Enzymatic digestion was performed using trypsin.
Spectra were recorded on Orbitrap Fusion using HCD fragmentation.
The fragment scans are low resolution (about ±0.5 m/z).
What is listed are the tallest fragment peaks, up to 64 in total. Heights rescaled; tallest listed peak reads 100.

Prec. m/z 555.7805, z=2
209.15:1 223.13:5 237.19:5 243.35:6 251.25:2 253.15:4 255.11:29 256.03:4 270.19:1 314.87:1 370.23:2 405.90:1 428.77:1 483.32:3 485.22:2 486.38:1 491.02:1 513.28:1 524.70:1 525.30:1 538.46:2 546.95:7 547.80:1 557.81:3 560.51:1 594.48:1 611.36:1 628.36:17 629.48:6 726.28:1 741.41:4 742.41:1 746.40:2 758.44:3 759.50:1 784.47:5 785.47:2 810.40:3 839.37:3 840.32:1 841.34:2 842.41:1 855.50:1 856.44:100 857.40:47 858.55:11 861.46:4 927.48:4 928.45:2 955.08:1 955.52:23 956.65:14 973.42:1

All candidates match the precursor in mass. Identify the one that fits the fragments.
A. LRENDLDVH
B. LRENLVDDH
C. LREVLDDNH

A, LRENDLDVH.

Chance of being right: 0.99
Fragment assignments:
237.19: y2-H2O
253.15: b2-NH3
255.11: y2
370.23: y3
483.32: y4
485.22: a4
546.95: prec-H2O++
628.36: b5
629.48: b5 isotope
741.41: b6
742.41: b6 isotope
839.37: b7-NH3
840.32: b7-NH3 isotope
841.34: y7
842.41: y7 isotope
856.44: b7
857.40: b7 isotope
927.48: a8
955.52: b8
956.65: b8 isotope